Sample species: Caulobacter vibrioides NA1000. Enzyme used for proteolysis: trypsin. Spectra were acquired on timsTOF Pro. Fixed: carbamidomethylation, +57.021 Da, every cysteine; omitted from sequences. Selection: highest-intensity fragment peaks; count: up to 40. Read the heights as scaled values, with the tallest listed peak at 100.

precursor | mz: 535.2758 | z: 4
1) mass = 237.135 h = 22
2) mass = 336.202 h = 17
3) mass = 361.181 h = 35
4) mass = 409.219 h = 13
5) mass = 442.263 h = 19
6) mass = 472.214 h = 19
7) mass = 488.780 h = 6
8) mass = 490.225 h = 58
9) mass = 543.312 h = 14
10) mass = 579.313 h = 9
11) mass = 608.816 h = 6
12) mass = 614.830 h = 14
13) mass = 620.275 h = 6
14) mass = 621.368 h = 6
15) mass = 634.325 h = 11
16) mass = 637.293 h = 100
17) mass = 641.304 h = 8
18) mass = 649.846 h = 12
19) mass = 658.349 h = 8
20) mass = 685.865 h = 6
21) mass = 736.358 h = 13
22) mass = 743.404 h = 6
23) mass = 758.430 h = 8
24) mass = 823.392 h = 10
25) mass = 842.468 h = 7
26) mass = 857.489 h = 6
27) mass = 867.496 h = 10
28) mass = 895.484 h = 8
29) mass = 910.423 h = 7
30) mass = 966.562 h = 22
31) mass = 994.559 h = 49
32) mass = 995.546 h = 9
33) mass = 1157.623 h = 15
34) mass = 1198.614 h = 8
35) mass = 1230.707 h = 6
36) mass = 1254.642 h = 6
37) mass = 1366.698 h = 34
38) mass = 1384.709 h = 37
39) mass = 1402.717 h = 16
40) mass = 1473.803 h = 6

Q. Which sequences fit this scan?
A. VHVLTHGLHYASSVFEGER
Match probability: 0.99
Other candidates: none found

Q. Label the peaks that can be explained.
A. y5 = 637.293 | y4 = 490.225 | b9 = 994.559 | b13-H2O = 1384.709 | y3 = 361.181 | a9 = 966.562 | b2 = 237.135 | y4-H2O = 472.214 | b3 = 336.202 | b13 = 1402.717 | b10 = 1157.623 | b11++ = 614.830 | y6 = 736.358 | internal-LTHG = 409.219 | y7 = 823.392 | b10++ = 579.313 | y11++ = 641.304 | b12++ = 658.349 | y8 = 910.423 | b8 = 857.489 | b9-H2O++ = 488.780 | y5-NH3 = 620.275